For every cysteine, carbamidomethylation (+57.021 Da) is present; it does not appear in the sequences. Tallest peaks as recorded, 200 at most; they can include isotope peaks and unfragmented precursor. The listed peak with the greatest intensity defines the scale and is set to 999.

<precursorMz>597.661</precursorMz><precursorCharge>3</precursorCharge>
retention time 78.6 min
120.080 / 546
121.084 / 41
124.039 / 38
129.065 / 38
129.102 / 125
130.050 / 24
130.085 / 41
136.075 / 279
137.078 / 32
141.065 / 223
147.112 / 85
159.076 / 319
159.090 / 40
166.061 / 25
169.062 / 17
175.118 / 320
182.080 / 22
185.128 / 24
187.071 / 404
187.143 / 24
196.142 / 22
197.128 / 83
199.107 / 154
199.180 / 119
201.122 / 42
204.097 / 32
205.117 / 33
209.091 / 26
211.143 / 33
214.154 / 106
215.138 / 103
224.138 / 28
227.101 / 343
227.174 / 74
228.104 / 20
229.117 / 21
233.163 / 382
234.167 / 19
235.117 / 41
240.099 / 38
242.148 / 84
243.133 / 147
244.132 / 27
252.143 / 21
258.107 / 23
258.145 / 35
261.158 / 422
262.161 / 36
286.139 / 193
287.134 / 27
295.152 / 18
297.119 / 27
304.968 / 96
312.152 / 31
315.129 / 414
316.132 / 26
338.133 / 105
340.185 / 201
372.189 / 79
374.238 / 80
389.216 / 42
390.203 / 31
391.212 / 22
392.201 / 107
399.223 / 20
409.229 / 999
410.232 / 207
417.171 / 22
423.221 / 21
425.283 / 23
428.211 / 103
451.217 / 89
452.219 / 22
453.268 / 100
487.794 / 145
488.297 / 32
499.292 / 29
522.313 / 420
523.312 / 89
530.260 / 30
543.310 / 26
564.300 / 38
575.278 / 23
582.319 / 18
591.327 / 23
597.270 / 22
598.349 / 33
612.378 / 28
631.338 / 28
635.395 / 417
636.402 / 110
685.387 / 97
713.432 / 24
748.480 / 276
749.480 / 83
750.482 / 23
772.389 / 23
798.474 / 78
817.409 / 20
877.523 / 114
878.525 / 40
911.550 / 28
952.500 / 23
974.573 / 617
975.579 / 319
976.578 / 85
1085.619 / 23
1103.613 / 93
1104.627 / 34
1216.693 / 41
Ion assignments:
immonium F 120.080
immonium F iso1 121.084
a2+ 159.076
b2-H2O+ 169.062
y1+ 175.118
b2+ 187.071
internal-EP-CO 199.107
internal-LI-CO 199.180
y3++ 205.117
internal-EP-H2O 209.091
internal-IP 211.143
internal-QL-CO 214.154
internal-LE-CO 215.138
internal-EP 227.101
internal-LI 227.174
internal-EP iso1 228.104
internal-LF-CO 233.163
internal-LF-CO iso1 234.167
internal-PH 235.117
internal-QL 242.148
internal-LE 243.133
internal-EQ 258.107
internal-LF 261.158
internal-LF iso1 262.161
a3+ 287.134
y2-NH3+ 295.152
b3-H2O+ 297.119
b3+ 315.129
b3+ iso1 316.132
internal-LEP 340.185
internal-FLE-H2O 372.189
internal-QLF 389.216
internal-FLE 390.203
y3-NH3+ 392.201
y3+ 409.229
y3+ iso1 410.232
b4+ 428.211
internal-PELI 453.268
y8++ 487.794
y8++ iso1 488.297
y4+ 522.313
y4+ iso1 523.312
y9-H2O++ 543.310
b5+ 575.278
y5+ 635.395
y5+ iso1 636.402
y6+ 748.480
y6+ iso1 749.480
y6+ iso2 750.482
b7+ 817.409
y7+ 877.523
y7+ iso1 878.525
y8+ 974.573
y8+ iso1 975.579
y8+ iso2 976.578
y9+ 1103.613
y10+ 1216.693
Ranked matches:
1. GEQLFLEPELIIPHR, probability 0.99
Chemical formula: C83H131N21O23 | Explained intensity: 77% | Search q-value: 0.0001 | Taxon: Mus musculus | Precursor neutral mass: 1789.961 Da

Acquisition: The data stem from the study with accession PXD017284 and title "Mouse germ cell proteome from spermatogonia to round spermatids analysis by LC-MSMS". In terms of species, the sample is from Mus musculus. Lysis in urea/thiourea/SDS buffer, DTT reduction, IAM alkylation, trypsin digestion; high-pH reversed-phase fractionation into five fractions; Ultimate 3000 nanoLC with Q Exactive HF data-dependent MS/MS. Sample details: material: male germ cells; fraction: fraction 2. Protease for the digest: trypsin. Spectra from Q Exactive HF, fragmentation method HCD.